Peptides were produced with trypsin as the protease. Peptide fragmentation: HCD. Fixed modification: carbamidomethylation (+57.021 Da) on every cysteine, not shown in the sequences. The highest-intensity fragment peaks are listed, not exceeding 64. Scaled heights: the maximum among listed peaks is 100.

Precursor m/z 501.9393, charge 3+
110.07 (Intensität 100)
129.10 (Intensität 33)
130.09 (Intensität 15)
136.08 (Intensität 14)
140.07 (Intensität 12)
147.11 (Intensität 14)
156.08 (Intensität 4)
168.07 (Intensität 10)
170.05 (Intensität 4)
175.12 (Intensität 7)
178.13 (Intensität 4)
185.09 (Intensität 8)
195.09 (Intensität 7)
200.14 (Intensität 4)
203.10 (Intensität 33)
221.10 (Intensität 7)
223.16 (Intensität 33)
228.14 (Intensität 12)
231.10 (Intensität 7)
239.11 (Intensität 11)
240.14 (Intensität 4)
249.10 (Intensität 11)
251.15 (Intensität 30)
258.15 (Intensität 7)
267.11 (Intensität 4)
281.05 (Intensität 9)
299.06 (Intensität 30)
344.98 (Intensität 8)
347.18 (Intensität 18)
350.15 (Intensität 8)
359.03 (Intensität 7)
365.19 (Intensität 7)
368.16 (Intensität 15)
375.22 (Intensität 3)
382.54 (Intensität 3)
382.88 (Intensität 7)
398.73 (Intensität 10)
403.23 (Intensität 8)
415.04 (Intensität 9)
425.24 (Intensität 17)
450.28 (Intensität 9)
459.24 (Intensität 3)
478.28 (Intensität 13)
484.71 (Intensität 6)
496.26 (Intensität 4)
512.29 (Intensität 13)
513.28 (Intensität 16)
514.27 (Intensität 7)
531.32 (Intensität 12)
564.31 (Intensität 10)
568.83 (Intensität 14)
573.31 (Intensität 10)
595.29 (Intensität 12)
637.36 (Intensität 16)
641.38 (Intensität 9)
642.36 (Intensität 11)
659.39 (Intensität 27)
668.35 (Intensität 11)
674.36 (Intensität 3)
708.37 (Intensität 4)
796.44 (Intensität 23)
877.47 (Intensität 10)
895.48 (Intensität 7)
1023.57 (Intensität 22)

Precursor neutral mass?
By the relation M = (m/z − 1.00728) × 3, M is 1502.796 Da.

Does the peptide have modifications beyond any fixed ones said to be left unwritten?
Yes, it is modified: deamidation on N11.

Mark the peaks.
147.11 (y1); 531.32 (y4); 659.39 (y5); 796.44 (y6); 398.73 (y6++); 1023.57 (y8); 512.29 (y8++); 568.83 (y9++); 637.36 (y10++); 425.24 (y10+++); 231.10 (b2); 368.16 (b3); 595.29 (b5); 708.37 (b6); 129.10 (y1-H2O); 130.09 (y1-NH3); 642.36 (y5-NH3); 350.15 (b3-H2O); 203.10 (a2); 496.26 (precursor-NH3+++); 200.14 (int. IN-CO); 223.16 (int. HI-CO); 228.14 (int. IN); 239.11 (int. EH-CO); 249.10 (int. EH-H2O); 251.15 (int. HI); 267.11 (int. EH); 365.19 (int. HIN); 478.28 (int. HINI); 513.28 (int. QLRN[Deamidated]); 110.07 (H immonium)

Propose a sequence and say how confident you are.
TEHINIHQLRN[Deamidated]K
Conf.: almost certain